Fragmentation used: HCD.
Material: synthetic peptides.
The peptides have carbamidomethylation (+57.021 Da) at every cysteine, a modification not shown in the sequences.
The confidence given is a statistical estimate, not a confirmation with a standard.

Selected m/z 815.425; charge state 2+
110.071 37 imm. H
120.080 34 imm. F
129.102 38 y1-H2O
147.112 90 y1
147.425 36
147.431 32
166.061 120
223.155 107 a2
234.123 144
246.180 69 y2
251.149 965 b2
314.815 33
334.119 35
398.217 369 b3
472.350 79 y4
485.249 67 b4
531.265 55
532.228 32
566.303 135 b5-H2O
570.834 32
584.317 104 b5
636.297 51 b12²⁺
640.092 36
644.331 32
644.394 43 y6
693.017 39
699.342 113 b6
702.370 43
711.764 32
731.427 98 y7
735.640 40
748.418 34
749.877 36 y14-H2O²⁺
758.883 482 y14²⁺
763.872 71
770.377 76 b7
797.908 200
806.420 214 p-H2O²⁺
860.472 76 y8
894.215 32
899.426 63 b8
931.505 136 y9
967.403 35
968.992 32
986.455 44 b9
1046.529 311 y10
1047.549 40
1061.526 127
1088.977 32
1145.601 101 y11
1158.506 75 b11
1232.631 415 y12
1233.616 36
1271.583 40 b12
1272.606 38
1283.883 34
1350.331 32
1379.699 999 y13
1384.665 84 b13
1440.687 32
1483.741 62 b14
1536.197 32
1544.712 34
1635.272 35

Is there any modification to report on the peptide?
Nope.

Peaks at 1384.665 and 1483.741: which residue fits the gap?
With a residue mass of 99.068, valine (V) matches the gap of 99.076.

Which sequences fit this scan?
LHFSVDAESGDLLVK
Probability correct: 99%

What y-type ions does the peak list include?
y1, y2, y4, y6, y7, y8, y9, y10, y11, y12, y13 and y14.